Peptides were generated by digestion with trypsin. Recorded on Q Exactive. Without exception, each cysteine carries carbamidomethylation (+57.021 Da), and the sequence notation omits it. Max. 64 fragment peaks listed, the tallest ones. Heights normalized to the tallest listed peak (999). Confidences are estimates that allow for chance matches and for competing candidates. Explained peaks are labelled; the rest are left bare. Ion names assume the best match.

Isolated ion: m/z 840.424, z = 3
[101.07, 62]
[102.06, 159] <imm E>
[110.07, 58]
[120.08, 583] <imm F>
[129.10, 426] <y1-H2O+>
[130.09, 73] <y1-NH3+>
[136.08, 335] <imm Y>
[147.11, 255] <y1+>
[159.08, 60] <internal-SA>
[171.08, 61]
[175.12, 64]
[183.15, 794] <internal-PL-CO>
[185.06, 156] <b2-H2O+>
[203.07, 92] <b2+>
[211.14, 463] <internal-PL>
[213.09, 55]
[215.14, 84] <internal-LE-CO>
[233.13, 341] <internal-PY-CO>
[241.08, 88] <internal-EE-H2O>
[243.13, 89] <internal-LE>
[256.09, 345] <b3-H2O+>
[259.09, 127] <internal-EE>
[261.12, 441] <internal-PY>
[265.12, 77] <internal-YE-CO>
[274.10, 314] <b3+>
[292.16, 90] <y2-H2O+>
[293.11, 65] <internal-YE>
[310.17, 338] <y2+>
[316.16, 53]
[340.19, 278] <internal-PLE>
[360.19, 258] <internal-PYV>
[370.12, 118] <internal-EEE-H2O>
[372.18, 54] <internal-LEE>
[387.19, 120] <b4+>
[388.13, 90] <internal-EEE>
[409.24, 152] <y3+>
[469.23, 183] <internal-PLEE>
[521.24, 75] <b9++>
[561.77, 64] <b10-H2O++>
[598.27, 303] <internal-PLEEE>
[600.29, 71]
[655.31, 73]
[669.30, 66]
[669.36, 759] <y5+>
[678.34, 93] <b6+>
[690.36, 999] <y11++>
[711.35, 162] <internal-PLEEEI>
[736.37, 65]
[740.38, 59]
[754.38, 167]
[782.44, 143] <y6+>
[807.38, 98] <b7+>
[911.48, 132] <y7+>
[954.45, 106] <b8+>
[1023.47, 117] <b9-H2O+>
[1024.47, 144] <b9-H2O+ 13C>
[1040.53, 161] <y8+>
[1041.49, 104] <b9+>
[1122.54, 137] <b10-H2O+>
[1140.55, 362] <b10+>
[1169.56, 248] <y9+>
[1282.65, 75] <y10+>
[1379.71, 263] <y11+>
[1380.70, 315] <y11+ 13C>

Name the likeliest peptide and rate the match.
DSAIKYEFSVPLEEEIPYVYK
Est. probability: 99%

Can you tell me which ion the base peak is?
The peak at m/z 690.36 is assigned to y11++, which represents the last 11 residues (PLEEEIPYVYK), charge 2+.